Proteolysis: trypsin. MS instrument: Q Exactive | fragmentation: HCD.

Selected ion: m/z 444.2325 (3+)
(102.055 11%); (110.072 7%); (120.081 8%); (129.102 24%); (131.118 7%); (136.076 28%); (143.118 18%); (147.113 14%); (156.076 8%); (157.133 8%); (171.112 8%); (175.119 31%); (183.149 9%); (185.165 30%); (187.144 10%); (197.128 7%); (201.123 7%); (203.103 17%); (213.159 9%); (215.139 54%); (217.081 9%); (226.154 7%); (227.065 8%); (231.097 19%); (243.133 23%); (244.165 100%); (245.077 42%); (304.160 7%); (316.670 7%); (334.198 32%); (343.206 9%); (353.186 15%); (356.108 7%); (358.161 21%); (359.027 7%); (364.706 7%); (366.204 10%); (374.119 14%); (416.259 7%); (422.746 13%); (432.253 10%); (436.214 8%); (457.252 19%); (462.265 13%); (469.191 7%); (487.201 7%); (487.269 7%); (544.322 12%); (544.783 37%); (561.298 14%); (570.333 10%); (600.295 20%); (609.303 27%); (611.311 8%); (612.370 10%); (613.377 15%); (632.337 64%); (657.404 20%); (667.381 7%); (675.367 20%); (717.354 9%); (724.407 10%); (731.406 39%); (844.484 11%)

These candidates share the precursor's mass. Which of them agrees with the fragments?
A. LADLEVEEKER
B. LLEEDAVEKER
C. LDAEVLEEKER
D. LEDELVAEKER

Pick D, LEDELVAEKER. Matched b and y ions per candidate: 5 for A, 8 for B, 5 for C and 17 for D.

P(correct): 99%
Assigned peaks: 102.055 [Imm-E], 175.119 [y1], 215.139 [a2], 243.133 [b2], 304.160 [y2], 316.670 [y5²⁺], 356.108 [int EDE-H2O], 358.161 [b3], 366.204 [y6²⁺], 374.119 [int EDE], 422.746 [y7²⁺], 432.253 [y3], 469.191 [b4-H2O], 487.201 [b4], 487.269 [y8²⁺], 544.783 [y9²⁺], 561.298 [y4], 600.295 [b5], 609.303 [y10²⁺], 632.337 [y5], 731.406 [y6], 844.484 [y7]
Likely also present: YGPINPAR [z=2] - 343.206 [y3], 457.252 [y4], 570.333 [y5], 724.407 [y7]